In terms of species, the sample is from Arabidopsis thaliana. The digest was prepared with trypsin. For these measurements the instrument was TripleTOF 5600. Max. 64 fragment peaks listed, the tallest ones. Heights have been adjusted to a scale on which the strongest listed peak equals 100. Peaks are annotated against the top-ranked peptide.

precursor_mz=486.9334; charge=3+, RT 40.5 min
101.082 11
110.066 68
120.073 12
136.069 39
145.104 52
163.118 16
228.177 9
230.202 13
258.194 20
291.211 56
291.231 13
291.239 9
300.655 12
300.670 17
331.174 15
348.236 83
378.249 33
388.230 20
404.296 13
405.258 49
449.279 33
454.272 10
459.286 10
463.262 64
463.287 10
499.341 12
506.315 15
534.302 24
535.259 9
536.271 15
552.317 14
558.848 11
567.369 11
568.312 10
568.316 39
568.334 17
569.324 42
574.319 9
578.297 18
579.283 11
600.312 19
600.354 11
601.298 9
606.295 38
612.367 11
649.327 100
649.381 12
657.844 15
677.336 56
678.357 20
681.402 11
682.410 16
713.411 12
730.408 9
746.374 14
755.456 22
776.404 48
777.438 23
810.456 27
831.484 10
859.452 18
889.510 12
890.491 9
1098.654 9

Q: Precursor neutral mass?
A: A neutral mass of 1457.778 Da follows from (m/z − 1.00728) × 3.

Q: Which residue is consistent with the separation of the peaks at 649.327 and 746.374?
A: Observed difference: 97.047. Matching residue: proline (P). Residue mass: 97.053.

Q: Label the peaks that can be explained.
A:
291.211	y1 +K(+144.10)
348.236	y2 +G
463.262	y3 +D
600.312	y4 +H
300.670	y4²⁺
713.411	y5 +L
810.456	y6 +P
601.298	y9²⁺ +FED
258.194	b1 +(+144.10)-L
405.258	b2 +F
534.302	b3 +E
649.327	b4 +D
746.374	b5 +P
859.452	b6 +L
230.202	a1
506.315	a3

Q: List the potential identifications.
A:
  (+144.10)-LFEDPLHDGK(+144.10) - 0.99

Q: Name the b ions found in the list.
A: b1, b2, b3, b4, b5 and b6.

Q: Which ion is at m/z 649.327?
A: It is b4 at m/z 649.327: the first 4 residues (LFED), charge 1+.